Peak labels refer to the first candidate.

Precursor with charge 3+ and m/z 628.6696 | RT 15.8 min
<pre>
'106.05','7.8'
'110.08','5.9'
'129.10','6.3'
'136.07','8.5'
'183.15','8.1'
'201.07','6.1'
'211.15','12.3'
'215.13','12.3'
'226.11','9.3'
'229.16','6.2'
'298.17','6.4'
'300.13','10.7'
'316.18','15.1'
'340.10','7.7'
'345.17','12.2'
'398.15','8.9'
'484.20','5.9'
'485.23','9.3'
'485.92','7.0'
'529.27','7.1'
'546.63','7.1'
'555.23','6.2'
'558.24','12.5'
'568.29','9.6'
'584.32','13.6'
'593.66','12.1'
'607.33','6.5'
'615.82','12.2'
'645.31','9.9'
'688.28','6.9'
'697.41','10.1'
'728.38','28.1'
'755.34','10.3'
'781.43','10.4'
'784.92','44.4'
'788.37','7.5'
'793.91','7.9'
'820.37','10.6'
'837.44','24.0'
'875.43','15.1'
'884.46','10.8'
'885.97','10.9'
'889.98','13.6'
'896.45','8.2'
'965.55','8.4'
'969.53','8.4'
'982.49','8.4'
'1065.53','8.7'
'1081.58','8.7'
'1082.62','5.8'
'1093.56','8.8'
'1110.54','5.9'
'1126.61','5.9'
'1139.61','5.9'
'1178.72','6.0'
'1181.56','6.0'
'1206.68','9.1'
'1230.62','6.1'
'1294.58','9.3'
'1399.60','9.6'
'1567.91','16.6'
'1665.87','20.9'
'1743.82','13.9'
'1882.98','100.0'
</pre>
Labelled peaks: 106.05: y1, 316.18: y3, 793.91: y15++, 837.44: y16++, 885.97: y17++, 298.17: b3, 568.29: b11++, 1206.68: b12, 784.92: b15++, 1665.87: b16, 889.98: b17++, 788.37: y8-H2O, 183.15: a2
Sequence: LPSPRLPTTDGAHPQPIS
Confidence: probable
Share of listed intensity explained: 25% | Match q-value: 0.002 | Source protein: Endothelial cell-selective adhesion molecule (ESAM, Q96AP7) | Species: Homo sapiens | Precursor neutral mass: 1882.987 Da

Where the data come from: The sample was sourced from Homo sapiens. Sample details: run type: fraction series; strain: IHW09093; material: HLA-homozygous B lymphoblastoid cells; medium: RPMI with 15% fetal bovine serum and sodium pyruvate; extract: HLA-DQ-bound peptides (SPVL3 antibody affinity eluate); fraction: RP-HPLC fraction 19. Protease: none. The spectra were recorded on TripleTOF 5600.